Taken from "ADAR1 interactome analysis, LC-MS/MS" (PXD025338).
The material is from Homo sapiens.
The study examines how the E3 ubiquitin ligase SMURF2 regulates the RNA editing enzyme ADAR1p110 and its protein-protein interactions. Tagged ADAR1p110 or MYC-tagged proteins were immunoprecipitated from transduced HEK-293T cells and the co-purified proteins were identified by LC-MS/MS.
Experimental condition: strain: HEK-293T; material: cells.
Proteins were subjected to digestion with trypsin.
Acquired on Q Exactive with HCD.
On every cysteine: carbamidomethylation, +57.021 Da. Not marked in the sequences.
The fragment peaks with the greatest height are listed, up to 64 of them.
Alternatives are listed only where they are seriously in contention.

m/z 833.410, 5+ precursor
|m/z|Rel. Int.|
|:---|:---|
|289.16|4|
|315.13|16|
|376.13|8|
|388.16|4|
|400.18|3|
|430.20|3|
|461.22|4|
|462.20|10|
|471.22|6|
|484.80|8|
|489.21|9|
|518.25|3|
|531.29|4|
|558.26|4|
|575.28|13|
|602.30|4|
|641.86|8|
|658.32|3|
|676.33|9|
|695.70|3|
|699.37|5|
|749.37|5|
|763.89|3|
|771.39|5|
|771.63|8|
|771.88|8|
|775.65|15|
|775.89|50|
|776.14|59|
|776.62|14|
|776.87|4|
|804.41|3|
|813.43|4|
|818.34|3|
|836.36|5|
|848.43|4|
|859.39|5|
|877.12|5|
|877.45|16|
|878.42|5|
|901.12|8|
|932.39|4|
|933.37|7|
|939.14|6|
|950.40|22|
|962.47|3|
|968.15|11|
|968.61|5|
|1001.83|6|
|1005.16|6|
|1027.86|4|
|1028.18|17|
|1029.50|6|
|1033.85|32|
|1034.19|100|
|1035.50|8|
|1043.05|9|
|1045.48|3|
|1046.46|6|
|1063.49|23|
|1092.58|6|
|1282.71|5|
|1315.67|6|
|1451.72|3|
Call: NAEFLTCNIPTSNASNNMVTTEKVEN[Deamidated]GQEPVIKLENR
How sure: secure
Other candidates: nothing close
PTMs: deamidation on N26
Calculated monoisotopic mass: 4161.9947 Da
Share of listed intensity explained: 60%
Bond coverage: 22 of 36
Protein: Double-stranded RNA-specific adenosine deaminase (ADAR, P55265)
Taxon: Homo sapiens
Order not fixed by the main ion series: N1-E3, N16-M18, T20-K23, G27-E29, P30-K33, L34-E35, N36-R37
Ion assignments:
289.16  y2
315.13  b3
376.13  int TCN
388.16  int CNI
400.18  int PTSN
462.20  b4
471.22  int PTSNA
484.80  y8^2+
489.21  int LTCN
531.29  y4
558.26  b5-NH3
575.28  b5
641.86  y11^2+
658.32  b6-H2O
676.33  b6
695.70  y18^3+
699.37  y12^2+
763.89  y13^2+
804.41  y14-H2O^2+
813.43  y14^2+
818.34  b7-H2O
836.36  b7
848.43  y22^3+
877.45  y23^3+
901.12  y24^3+
932.39  b8-H2O
933.37  b8-NH3
939.14  y25^3+
950.40  b8
968.15  y26^3+
968.61  y8
1001.83  y27^3+
1034.19  y28^3+
1035.50  a9
1043.05  y18^2+
1045.48  b9-H2O
1046.46  b9-NH3
1063.49  b9
1092.58  y19^2+
1282.71  y11
1315.67  y23^2+
1451.72  y26^2+